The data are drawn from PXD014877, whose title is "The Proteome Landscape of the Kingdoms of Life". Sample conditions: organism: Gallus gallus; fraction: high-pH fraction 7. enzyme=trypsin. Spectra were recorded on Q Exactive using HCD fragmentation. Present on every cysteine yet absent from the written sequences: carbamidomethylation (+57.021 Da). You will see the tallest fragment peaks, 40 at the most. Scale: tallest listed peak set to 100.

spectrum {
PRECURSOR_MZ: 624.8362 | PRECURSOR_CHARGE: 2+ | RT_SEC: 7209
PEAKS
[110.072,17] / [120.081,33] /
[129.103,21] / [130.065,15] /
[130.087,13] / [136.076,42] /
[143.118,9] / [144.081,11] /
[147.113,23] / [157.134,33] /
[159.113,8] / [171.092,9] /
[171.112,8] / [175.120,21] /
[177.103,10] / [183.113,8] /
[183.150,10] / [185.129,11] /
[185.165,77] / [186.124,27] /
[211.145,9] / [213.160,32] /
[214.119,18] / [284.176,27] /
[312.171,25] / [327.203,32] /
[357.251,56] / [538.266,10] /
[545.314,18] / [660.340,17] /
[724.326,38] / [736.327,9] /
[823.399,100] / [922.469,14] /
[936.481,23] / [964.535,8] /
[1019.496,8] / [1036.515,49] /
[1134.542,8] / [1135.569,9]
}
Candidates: {"LVNVYDGMPLK": 0.99}
Molecular formula: C57H93N13O16S | Theoretical neutral mass: 1247.6584 Da | Precursor mass error: -0.4 ppm | Explained intensity: 62% | Backbone bonds with an ion: 7 of 10 | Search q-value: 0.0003 | Taxon: Gallus gallus
Fragment annotation: y(1)-H2O+ (129.10) | y(1)-NH3+ (130.09) | imm(Y) (136.08) | y(1)+ (147.11) | internal-PL-CO (183.15) | a(2)+ (185.17) | internal-VN-CO (186.12) | internal-PL (211.15) | b(2)+ (213.16) | internal-VN (214.12) | b(3)+ (327.20) | y(3)+ (357.25) | y(5)+ (545.31) | y(6)+ (660.34) | y(7)+ (823.40) | y(8)+ (922.47) | y(9)-NH3+ (1019.50) | y(9)+ (1036.52)